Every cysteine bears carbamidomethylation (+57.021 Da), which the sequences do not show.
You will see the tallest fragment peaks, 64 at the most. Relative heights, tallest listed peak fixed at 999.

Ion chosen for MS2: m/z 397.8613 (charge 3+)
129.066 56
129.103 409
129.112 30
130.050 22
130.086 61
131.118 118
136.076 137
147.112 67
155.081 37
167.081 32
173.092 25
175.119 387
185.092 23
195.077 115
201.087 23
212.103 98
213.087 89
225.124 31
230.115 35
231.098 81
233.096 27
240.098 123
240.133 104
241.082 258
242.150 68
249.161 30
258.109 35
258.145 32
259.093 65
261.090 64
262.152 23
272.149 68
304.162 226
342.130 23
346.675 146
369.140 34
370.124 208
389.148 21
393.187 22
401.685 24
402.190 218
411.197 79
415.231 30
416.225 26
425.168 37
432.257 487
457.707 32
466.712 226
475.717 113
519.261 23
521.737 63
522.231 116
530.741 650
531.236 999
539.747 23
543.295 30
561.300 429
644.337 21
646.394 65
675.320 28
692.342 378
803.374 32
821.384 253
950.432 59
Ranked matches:
#1 IQEEMEKER: 99%
Molecular formula: C48H82N14O19S; Theoretical neutral mass: 1190.5601 Da; Mass error: +1.6 ppm; Intensity explained: 73%; Source protein: Unconventional myosin-VI (Myo6, Q64331); Location: 929-937; Taxon: Mus musculus
Fragment annotation: 531.236 y8-NH3 2+, 530.741 y8-H2O 2+, 432.257 y3, 561.300 y4, 175.119 y1, 692.342 y5, 241.082 internal-EE-H2O, 821.384 y6, 304.162 y2, 466.712 y7-H2O 2+, 402.190 y6-H2O 2+, 346.675 y5 2+, 240.098 internal-QE-H2O, 475.717 y7 2+, 240.133 internal-EK-H2O, 231.098 internal-EE-CO, 411.197 y6 2+, 272.149 y4-H2O 2+, 242.150 b2, 259.093 internal-EE, 261.090 internal-EM, 950.432 y7, 258.109 internal-QE, 230.115 internal-QE-CO, 258.145 internal-EK, 803.374 y6-H2O, 225.124 b2-NH3, 543.295 y4-H2O, 415.231 y3-NH3, 675.320 y5-NH3, 233.096 internal-EM-CO, 539.747 y8 2+

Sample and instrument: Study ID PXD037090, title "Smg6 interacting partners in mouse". Source species: Mus musculus. Proteolysis was carried out with trypsin. The peptide ions were fragmented by HCD; the mass spectrometer was LTQ Orbitrap Elite.